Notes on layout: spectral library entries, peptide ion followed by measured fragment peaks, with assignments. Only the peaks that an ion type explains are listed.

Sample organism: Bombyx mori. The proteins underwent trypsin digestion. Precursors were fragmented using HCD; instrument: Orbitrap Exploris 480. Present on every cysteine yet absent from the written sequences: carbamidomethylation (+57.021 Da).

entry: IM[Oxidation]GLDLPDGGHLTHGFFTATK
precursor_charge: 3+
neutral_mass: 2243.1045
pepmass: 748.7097
MZ: [183.1497,197.1290,205.0646,211.1450,248.1614,261.1274,286.1406,318.1491,319.1987,420.2475,433.1751,546.2619,687.3546,771.4042,784.3881,793.3942,849.9371,907.4506,908.4597,992.5036,1009.5135,1122.5952,1299.6532,1585.7841]
intensity: [3394,5972,1646,1698,2312,4431,4031,4717,1324,1356,2195,1518,2475,2128,1740,10000,3197,2825,3069,3714,2912,1709,3146,2705]
annotation: ["int LP-CO","b2-CH4SO","int M[Oxidation]G","int LP","y2","b2","int GLD","b3","y3","y4","int M[Oxidation]GLD","b5","y13++","y7","y15-H2O++","y15++","y16++","y17++","y8","y19++","y9","y10","y12-NH3","y15"]
Certainty: 99%

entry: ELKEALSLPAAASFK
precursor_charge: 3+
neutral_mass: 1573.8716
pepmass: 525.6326
MZ: [169.0977,183.1495,211.1446,215.1395,240.1349,294.1821,301.1520,311.1723,346.1931,381.2148,398.2048,452.2511,523.2890,553.2975,594.3264,691.3794,753.4163,771.4276]
intensity: [2299,958,974,754,2485,1830,718,1388,6670,1945,1382,1456,3264,943,4502,10000,1761,1415]
annotation: ["int PA","int LP-CO","int LP","a2","int PAA","y2","int AAAS","int PAAA","y7++","y3","int PAAAS","y4","y5","b5-H2O","y6","y7","b7-H2O","b7"]
Certainty: 98%

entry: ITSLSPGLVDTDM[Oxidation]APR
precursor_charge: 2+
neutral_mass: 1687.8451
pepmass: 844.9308
MZ: [155.0818,173.1289,175.1190,187.1441,197.1287,201.1240,215.1401,268.1662,270.1464,272.1736,284.1614,288.1577,302.1719,389.2061,397.2477,426.2482,490.2457,502.2898,594.2919,642.3218,706.3158,757.3518,821.3460,920.4183,1026.5211,1033.5052,1090.5205,1123.5787,1187.5773,1210.6121,1274.6088]
intensity: [769,1039,1646,1191,1161,2104,1796,1110,1068,681,5288,1346,1351,996,823,676,1323,1078,3505,792,1541,1115,2760,2348,1193,728,1573,8331,10000,2434,2821]
annotation: ["int PG","int SL-CO","y1","a2","b2-H2O","int SL","b2","int PGL","int SLS-H2O","y2","b3-H2O","int SLS","b3","int TSLS","b4-H2O","y4-CH4SO","y4","b5","y11++","y6-CH4SO","y6","y7-CH4SO","y7","y8","y10-CH4SO","y9","y10","y11-CH4SO","y11","y12-CH4SO","y12"]
Certainty: 99%

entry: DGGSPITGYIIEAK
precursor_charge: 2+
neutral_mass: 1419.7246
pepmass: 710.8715
MZ: [173.0561,218.1504,230.0778,299.0996,317.1095,322.1419,347.1941,460.2791,532.2783,552.8193,793.4482,894.4964,1007.5801,1104.6334]
intensity: [3167,2660,6301,1727,2176,1320,1997,2104,1473,2281,3652,10000,2523,6720]
annotation: ["b2","y2","b3","b4-H2O","b4","int TGY","y3","y4","int PITGY","y10++","y7","y8","y9","y10"]
Certainty: 99%